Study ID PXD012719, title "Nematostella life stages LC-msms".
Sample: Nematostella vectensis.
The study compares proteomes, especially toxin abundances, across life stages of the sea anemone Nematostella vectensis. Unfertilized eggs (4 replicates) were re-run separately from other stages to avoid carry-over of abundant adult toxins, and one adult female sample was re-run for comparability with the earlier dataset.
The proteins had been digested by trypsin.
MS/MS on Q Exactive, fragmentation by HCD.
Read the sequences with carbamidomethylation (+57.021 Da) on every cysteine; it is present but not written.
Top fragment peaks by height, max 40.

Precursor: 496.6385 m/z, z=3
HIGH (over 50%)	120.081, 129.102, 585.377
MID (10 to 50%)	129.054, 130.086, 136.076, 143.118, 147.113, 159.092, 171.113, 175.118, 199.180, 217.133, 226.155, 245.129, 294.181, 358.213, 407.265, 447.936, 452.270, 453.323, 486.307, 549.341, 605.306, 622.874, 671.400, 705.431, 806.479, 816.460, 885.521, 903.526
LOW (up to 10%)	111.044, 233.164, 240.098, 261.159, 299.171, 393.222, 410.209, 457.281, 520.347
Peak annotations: 147.113 = y1+ +K, 294.181 = y2+ +F, 407.265 = y3+ +I, 520.347 = y4+ +L, 705.431 = y6+ +GQ, 806.479 = y7+ +T, 903.526 = y8+ +P, 452.270 = y8++, 226.155 = b2+ +KP, 486.307 = b4+ +FL, 585.377 = b5+ +V, 671.400 = b12++, 129.102 = y1-H2O+, 130.086 = y1-NH3+, 885.521 = y8-H2O+, 549.341 = y10-H2O++, 622.874 = y11-H2O++, 217.133 = int. PF-CO, 233.164 = int. FL-CO, 245.129 = int. PF, 261.159 = int. FL, 299.171 = int. GQL, 358.213 = int. PFL, 457.281 = int. PFLV, 120.081 = imm F
Leading candidate: KPFLVPTGQLIFK
P(correct): 0.99
Competing matches: none
Chemical formula: C74H118N16O16; Theoretical neutral mass: 1486.8912 Da; Error: +1.7 ppm; Backbone bonds with an ion: 9 of 12; Source protein: Enoyl-[acyl-carrier-protein] reductase, mitochondrial (NEMVEDRAFT_v1g228294, A7RLW5); Location: 245-257; Protein's organism: Nematostella vectensis; Precursor neutral mass: 1486.894 Da; Stretches of unproven order: K1-P2, F3-L4, G8-Q9